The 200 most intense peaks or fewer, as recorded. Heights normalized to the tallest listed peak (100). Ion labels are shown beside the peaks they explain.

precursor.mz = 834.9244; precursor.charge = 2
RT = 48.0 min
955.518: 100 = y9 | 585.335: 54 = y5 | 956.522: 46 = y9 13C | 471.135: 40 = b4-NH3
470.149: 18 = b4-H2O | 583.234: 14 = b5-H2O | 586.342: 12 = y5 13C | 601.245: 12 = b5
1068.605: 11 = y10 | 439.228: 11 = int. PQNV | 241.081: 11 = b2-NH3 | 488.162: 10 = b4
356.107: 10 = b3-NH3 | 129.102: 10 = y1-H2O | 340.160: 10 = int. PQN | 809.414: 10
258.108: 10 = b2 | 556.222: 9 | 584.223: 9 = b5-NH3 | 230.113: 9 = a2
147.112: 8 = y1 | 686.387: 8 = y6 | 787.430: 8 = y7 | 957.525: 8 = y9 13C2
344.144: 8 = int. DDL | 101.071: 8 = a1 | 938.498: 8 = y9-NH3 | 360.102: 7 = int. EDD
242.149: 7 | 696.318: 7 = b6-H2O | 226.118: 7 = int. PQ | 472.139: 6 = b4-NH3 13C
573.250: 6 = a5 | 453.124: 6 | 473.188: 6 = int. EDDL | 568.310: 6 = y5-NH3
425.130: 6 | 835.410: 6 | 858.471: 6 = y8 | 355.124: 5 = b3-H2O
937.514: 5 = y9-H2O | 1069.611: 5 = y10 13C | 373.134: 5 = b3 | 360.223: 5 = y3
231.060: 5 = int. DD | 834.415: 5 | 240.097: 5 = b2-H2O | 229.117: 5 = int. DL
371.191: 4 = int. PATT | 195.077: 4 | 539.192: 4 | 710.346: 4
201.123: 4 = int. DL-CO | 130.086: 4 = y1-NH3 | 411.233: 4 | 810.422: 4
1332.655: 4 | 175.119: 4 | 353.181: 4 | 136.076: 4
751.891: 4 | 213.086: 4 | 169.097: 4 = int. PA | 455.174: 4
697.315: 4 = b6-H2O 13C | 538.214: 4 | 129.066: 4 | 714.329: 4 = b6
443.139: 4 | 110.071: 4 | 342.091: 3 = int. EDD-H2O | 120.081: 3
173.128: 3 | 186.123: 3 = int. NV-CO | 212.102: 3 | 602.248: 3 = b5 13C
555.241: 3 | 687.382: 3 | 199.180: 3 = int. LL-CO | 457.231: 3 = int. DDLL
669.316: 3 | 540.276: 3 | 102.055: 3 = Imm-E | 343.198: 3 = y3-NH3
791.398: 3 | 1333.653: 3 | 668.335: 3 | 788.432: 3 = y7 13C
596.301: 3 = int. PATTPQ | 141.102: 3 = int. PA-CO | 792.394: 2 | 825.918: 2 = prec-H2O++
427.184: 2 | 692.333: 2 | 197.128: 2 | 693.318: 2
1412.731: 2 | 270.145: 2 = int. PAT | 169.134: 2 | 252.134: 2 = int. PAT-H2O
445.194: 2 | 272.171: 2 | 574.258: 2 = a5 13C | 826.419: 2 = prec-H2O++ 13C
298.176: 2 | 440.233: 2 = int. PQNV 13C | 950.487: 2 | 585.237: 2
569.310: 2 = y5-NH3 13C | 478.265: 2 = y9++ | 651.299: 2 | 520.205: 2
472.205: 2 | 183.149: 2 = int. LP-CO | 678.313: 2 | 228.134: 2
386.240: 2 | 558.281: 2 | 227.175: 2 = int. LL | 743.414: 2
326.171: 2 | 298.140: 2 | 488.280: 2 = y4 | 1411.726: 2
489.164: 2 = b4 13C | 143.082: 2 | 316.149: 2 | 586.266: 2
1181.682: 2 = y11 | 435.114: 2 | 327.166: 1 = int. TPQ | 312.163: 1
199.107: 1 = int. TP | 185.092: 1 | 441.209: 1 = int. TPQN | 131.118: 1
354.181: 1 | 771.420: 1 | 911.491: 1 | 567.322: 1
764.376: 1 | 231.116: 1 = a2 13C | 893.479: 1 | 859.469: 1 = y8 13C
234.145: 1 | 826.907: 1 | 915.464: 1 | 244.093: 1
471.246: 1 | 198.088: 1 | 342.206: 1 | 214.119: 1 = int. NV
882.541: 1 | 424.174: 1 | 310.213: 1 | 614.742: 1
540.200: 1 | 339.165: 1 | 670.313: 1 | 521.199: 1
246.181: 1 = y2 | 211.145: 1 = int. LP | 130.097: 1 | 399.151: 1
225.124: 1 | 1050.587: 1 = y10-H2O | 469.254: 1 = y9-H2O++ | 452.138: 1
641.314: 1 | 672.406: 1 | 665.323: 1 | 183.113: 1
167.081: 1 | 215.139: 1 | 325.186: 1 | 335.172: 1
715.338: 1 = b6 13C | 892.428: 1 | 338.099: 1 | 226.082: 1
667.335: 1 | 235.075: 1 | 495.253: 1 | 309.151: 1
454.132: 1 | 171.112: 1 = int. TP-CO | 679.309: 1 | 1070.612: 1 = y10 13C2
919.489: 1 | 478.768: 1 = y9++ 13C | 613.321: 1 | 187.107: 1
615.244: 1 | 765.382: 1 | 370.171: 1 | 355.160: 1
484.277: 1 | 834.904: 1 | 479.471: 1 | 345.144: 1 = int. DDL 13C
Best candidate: QEDDLLPATTPQNVK 99%
Mods: none; Theoretical neutral mass: 1667.8366 Da; Precursor error: -1.4 ppm; Matched intensity: 72%; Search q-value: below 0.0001; Precursor neutral mass: 1667.834 Da

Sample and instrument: Derived from Drosophila melanogaster. Protease: trypsin. Instrument: Q Exactive (fragmentation by HCD).